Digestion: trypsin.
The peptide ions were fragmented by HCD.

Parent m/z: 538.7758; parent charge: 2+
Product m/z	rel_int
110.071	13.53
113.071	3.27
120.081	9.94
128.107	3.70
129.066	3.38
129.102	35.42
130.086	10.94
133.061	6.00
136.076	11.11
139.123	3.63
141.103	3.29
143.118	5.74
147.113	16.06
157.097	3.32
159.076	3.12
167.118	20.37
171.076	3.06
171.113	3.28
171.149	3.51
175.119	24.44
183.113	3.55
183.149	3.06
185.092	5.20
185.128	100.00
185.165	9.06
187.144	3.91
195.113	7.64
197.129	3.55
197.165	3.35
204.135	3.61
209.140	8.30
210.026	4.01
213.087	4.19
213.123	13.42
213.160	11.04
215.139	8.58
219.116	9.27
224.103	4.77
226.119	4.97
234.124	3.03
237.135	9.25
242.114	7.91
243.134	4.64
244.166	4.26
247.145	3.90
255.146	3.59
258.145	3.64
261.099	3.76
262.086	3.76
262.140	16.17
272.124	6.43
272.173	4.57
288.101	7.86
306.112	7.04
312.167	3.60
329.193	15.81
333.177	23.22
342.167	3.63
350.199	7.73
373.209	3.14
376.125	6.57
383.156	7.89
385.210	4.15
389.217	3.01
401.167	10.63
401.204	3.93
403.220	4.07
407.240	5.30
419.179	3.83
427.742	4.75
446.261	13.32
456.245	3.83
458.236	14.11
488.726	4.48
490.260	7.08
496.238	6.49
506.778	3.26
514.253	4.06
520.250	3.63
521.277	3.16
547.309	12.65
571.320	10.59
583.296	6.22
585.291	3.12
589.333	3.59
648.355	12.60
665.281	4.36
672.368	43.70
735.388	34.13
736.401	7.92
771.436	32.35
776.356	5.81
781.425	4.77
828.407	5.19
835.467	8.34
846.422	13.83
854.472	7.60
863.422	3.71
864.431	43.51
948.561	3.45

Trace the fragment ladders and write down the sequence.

The precursor sits at m/z 538.7758 with charge 2+, so the neutral mass is 1075.537 Da.

y ladder (C-terminus first), start = water + proton (19.018):
y1 147.113: +128.095 = K
y2 262.140: +115.027 = D
y3 333.177: +71.037 = A
y4 446.261: +113.084 = L/I
y5 547.309: +101.048 = T
y6 648.355: +101.046 = T
y7 735.388: +87.033 = S
y8 864.431: +129.043 = E
Last y ion to MH+: 212.11 = a stretch that the mass alone does not identify

With a proton (1.007) as the starting point, the b ladder from the N-terminus reads:
b 213.123: +212.116 = a stretch that the mass alone does not identify
b 342.167: +129.044 = E

That gives {212.116}ESTTLADK; these steps do not settle the rest. Any L could be I.

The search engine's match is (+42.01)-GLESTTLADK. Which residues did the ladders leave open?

212.116 Da is (+42.01)-GL, whose residues add up to 212.116.
The whole peptide comes to 1075.540 Da, against 1075.537 measured.

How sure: firm
Peak annotations: 129.102 y1-H2O, 130.086 y1-NH3, 147.113 y1, 185.128 a2, 195.113 b2-H2O, 213.123 b2, 262.140 y2, 333.177 y3, 342.167 b3, 401.204 internal-TLAD, 403.220 internal-STTL, 419.179 internal-ESTT, 446.261 y4, 547.309 y5, 648.355 y6, 735.388 y7, 846.422 y8-H2O, 864.431 y8